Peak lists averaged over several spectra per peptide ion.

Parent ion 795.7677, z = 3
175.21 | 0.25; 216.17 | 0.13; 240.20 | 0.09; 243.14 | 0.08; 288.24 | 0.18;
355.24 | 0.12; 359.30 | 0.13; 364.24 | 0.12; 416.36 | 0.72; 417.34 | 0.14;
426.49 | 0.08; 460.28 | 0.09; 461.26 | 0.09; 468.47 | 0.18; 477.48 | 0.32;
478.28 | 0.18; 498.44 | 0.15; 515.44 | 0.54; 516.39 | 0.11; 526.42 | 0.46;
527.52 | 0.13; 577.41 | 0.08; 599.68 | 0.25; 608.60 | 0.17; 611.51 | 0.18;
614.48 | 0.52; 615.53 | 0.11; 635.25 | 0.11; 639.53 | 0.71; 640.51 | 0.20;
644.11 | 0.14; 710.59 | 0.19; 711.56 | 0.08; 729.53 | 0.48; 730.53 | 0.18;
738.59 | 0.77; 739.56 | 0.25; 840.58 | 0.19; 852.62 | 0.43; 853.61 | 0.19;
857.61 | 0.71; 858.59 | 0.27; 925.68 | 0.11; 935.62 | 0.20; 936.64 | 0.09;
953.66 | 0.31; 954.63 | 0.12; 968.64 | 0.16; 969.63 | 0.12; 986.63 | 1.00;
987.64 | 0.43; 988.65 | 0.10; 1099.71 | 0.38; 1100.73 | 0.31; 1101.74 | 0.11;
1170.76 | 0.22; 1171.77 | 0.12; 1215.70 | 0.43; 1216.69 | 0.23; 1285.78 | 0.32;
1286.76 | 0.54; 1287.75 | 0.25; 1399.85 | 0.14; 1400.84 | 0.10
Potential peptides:
1) RAQGIIVNTFDALEQDVVGALR, 0.99
Chemical formula: C104H173N31O33
Explained intensity: 85%
Residues the ladder does not order: R1-I5
Interpreted peaks: 175.21 y1 | 288.24 y2 | 359.30 y3 | 416.36 y4 | 515.44 y5 | 614.48 y6 | 729.53 y7 | 857.61 y8 | 986.63 y9 | 1099.71 y10 | 1170.76 y11 | 1285.78 y12 | 526.42 b5 | 639.53 b6 | 738.59 b7 | 852.62 b8 | 953.66 b9 | 477.48 b9^2 | 1215.70 b11 | 608.60 b11^2 | 1286.76 b12 | 644.11 b12^2 | 1399.85 b13 | 840.58 y8-NH3 | 968.64 y9-H2O | 935.62 b9-H2O | 611.51 a6 | 710.59 a7 | 925.68 a9 | 498.44 y5-NH3 or a5 | 417.34 y4 isotope | 516.39 y5 isotope | 527.52 b5 isotope | 615.53 y6 isotope | 640.51 b6 isotope | 730.53 y7 isotope | 739.56 b7 isotope | 853.61 b8 isotope | 858.59 y8 isotope | 954.63 b9 isotope | 987.64 y9 isotope | 1171.77 y11 isotope | 1216.69 b11 isotope | 1287.75 b12 isotope | 1400.84 b13 isotope

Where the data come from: This one is from Zea mays. Ions fragmented via HCD. Expect fragment mass errors of up to 0.5 m/z.